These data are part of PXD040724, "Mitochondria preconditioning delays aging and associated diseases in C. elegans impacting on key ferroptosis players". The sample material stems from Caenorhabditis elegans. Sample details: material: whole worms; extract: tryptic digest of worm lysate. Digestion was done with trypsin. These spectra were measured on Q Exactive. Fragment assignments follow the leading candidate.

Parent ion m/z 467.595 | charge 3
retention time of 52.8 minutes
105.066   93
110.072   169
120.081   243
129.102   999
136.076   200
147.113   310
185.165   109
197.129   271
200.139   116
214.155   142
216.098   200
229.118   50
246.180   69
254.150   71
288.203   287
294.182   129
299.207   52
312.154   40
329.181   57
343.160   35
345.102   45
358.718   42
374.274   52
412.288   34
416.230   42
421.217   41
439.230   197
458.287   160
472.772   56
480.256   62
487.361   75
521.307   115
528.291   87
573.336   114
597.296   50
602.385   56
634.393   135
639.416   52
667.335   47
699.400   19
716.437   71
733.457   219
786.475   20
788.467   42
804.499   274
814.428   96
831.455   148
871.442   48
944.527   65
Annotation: y1-18 = 129.102, y1 = 147.113, b4-18 = 439.230, y7 = 831.455, a2 = 214.155, y7-17 = 814.428, y9-17^2+ = 528.291, y4 = 487.361, y2 = 246.180, b3 = 329.181, y5 = 602.385, y8^2+ = 472.772, y3 = 374.274, b6-18 = 667.335, int. DND = 345.102, y7^2+ = 416.230, y6^2+ = 358.718, b3-17 = 312.154, int. IDN = 343.160, y6-17 = 699.400
Leading candidate: QISQIDNDLKVK
Assignment confidence: 0.99
Chemical formula: C60H105N17O21 | Monoisotopic mass: 1399.7671 Da | Share of listed intensity explained: 43% | Backbone bonds with an ion: 9 of 11 | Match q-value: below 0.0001 | Protein: V-type proton ATPase subunit C (vha-11, Q9XXU9) | Position in protein: 130-141 | Order not shown by the fragments: Q1-S3